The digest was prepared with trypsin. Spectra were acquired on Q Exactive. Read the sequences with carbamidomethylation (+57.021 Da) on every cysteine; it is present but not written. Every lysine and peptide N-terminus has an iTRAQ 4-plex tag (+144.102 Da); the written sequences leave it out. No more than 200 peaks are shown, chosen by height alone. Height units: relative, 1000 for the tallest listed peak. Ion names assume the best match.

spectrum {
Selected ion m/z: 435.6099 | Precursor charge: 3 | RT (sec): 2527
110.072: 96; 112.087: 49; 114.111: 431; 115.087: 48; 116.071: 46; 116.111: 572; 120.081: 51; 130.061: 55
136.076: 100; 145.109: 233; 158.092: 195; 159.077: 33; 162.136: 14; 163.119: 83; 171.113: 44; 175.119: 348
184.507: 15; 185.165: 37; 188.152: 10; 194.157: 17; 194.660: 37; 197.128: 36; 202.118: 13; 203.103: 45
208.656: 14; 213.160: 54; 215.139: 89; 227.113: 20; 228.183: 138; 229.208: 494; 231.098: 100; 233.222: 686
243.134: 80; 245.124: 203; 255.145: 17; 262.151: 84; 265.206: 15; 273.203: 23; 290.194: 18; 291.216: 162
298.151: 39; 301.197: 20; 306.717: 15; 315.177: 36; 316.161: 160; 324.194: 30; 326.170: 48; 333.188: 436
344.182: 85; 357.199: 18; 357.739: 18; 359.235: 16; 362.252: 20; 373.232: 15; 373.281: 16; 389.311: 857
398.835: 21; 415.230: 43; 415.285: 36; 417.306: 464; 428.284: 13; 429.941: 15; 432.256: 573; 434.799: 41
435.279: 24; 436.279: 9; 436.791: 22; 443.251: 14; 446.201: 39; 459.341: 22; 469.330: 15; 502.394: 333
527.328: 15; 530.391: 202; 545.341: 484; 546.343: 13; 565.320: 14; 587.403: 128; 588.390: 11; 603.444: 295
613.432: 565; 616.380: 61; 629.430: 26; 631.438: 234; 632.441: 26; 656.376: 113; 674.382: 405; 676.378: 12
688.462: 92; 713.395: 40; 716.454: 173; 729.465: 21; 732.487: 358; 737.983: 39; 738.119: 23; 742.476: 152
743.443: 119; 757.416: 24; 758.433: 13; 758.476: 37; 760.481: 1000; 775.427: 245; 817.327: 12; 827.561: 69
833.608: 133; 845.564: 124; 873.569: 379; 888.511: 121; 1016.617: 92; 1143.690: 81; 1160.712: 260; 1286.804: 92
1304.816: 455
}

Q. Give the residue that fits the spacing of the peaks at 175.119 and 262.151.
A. That is a gap of 87.032, so it matches serine (S) (residue mass 87.032).

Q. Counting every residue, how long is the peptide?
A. Peptide length = 9 residues.

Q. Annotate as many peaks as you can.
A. y1 +R at 175.12, y2 +S at 262.15, y3 +A at 333.19, y4 +V at 432.26, y5 +L at 545.34, y6 +E at 674.38, y7 +T at 775.43, y8 +L at 888.51, b1 +K at 417.31, b2 +L at 530.39, b3 +T at 631.44, b4 +E at 760.48, b5 +L at 873.57, y1-NH3 at 158.09, y2-NH3 at 245.12, y3-H2O at 315.18, y3-NH3 at 316.16, y4-NH3 at 415.23, y5-H2O at 527.33, y6-H2O at 656.38, y7-H2O at 757.42, b3-H2O at 613.43, b4-H2O at 742.48, b5-H2O++ at 428.28, a1 at 389.31, a2 at 502.39, a3 at 603.44, a4 at 732.49, a5 at 845.56, prec at 1304.82, internal-AS at 159.08, internal-VA at 171.11, internal-LV-CO at 185.17, internal-LT-H2O at 197.13, internal-TE-CO at 203.10, internal-LV at 213.16, internal-LT at 215.14, internal-TE at 231.10, internal-EL at 243.13, internal-LTE-H2O at 326.17, internal-LTE at 344.18, internal-TELV at 443.25, Imm-R-NH3 at 112.09, whole tag at 145.11, tag reporter at 114.11, tag reporter at 116.11, y5 iso1 at 546.34, b3 iso1 at 632.44

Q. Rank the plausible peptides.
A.
- KLTELVASR, 99%